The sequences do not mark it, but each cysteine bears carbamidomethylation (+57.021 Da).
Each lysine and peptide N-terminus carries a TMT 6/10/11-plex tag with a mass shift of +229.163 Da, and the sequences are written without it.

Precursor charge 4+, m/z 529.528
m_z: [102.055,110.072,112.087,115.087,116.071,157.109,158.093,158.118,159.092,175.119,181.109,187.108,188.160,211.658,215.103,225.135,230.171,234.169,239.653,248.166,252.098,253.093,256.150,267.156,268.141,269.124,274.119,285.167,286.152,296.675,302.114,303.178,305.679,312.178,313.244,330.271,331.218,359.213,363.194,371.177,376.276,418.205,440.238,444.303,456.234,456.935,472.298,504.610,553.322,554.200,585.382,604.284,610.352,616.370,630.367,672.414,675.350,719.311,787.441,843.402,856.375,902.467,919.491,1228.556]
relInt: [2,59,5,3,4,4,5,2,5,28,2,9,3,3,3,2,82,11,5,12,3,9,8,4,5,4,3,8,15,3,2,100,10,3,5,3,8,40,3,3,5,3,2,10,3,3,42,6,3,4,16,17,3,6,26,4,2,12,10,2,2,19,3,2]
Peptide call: EILSDDKHDWDQR
Estimated confidence: high, 99%
Modified residues: only the fixed ones
Matched intensity: 79%
Bond coverage: 12 of 12
Source protein: CLIP-associating protein 2 (Clasp2, Q8BRT1)
Order not shown by the fragments: none
Labelled peaks:
imm(E): 102.055
imm(H): 110.072
imm(R-NH3): 112.087
y1-H2O: 157.109
y1-NH3: 158.093
imm(W): 159.092
y1: 175.119
intact tag: 230.171
internal-HD: 253.093
internal-DW-CO: 274.119
y2-H2O: 285.167
y2-NH3: 286.152
internal-DW: 302.114
y2: 303.178
a1: 331.218
b1: 359.213
y3: 418.205
a2: 444.303
b2: 472.298
b9 3+: 504.610
internal-HDWD: 554.200
b3: 585.382
y4: 604.284
internal-DKH: 610.352
b7 2+: 630.367
b4: 672.414
internal-SDDK: 675.350
y5: 719.311
b5: 787.441
y6: 856.375
b6: 902.467

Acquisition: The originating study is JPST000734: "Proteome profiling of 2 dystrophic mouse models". Organism(s): Mus musculus. Conditions of this sample: strain: C57BL/6 background; material: tibialis anterior muscle; health: mixed: healthy and Duchenne muscular dystrophy models; multiplexed genotypes: wild type, mdx, mdx52 (3 mice each); fraction: IEF fraction 32. Enzyme: trypsin. Instrument: Q Exactive (fragmentation by HCD).